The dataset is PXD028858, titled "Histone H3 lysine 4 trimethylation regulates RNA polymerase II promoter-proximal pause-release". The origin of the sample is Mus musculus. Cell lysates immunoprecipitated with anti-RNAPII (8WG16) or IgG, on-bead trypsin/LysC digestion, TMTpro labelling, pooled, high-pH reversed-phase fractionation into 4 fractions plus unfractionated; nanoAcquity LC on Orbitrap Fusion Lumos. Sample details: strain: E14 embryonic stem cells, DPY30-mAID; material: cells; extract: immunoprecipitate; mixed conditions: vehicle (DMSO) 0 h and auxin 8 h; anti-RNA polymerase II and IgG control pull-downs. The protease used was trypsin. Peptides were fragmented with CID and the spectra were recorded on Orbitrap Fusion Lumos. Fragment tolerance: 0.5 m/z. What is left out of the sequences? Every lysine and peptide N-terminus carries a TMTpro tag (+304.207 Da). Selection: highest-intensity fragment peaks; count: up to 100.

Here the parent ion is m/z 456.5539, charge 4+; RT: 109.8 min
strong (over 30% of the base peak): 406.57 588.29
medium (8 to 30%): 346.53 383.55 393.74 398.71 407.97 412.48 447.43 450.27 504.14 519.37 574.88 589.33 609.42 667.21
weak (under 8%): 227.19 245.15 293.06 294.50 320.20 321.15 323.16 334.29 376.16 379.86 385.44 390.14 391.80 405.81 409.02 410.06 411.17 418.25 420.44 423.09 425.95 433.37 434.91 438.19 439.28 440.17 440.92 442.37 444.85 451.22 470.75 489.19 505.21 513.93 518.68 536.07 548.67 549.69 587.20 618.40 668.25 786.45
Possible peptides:
1. ALVPTPGKK - very high
Modified residues: only the fixed ones | Elemental formula: C66[13C]21H150N14[15N]6O20 | Monoisotopic mass: 1822.1862 Da | Mass error: +0.2 ppm | Bonds covered: 4 of 8 | Organism: Mus musculus | Stretches of unproven order: P4-T5, P6-K9
Annotation:
ion	m/z
y4^2	519.37
y4^3	346.53
y6^2	618.40
b1	376.16
b2	489.19
b3	588.29
b5	786.45
b5^2	393.74
y6-18^2	609.42
y6-18^3	406.57
b3 13C	589.33